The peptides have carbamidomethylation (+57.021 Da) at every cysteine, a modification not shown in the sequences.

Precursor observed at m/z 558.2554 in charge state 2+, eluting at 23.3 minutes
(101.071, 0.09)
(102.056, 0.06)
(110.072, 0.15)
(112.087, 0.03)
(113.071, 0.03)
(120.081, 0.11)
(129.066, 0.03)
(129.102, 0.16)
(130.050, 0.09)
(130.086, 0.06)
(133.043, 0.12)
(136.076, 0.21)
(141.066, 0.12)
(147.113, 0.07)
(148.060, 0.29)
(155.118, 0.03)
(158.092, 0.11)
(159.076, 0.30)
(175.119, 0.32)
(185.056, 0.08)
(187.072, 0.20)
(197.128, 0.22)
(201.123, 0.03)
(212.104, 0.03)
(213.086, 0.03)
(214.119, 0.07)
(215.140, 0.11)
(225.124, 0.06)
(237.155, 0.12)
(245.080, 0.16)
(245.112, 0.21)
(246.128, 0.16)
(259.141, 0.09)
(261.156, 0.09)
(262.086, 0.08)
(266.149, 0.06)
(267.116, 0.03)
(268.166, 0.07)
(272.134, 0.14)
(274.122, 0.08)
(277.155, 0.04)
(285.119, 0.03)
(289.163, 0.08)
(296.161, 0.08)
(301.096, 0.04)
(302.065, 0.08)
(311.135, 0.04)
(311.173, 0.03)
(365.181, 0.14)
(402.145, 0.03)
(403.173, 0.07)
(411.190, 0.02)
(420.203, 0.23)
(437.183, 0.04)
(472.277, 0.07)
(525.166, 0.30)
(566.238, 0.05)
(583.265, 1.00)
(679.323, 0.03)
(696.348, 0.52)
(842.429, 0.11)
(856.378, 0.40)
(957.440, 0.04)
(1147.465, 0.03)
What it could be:
- TGTCIYMNR [probable, 90%]
Modified residues: only the fixed ones; Molecular formula: C45H74N14O15S2; Theoretical neutral mass: 1114.4900 Da; Bonds covered: 7 of 8; Cleavage: one end was not made by the enzyme; Residues whose order the peaks leave open: T1-G2
Ions assigned:
| m/z | ion |
|---|---|
| 112.087 | immonium R-17 |
| 133.043 | immonium C(cam) |
| 136.076 | immonium Y |
| 141.066 | b2-18 |
| 158.092 | y1-17 |
| 159.076 | b2 |
| 175.119 | y1 |
| 246.128 | CI-28 internal |
| 262.086 | TC internal |
| 272.134 | y2-17 |
| 274.122 | CI internal |
| 277.155 | IY internal |
| 289.163 | y2 |
| 402.145 | b4-18 |
| 403.173 | y3-17 |
| 420.203 | y3 |
| 437.183 | CIY internal |
| 566.238 | y4-17 |
| 583.265 | y4 |
| 679.323 | y5-17 |
| 696.348 | y5 |
| 856.378 | y6 |
| 957.440 | y7 |

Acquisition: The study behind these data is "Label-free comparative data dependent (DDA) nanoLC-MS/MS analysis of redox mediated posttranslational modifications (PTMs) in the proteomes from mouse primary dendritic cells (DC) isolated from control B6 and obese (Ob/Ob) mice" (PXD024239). The sample was sourced from Mus musculus. Cleavage enzyme: trypsin. Tandem mass spectra were obtained on Q Exactive HF.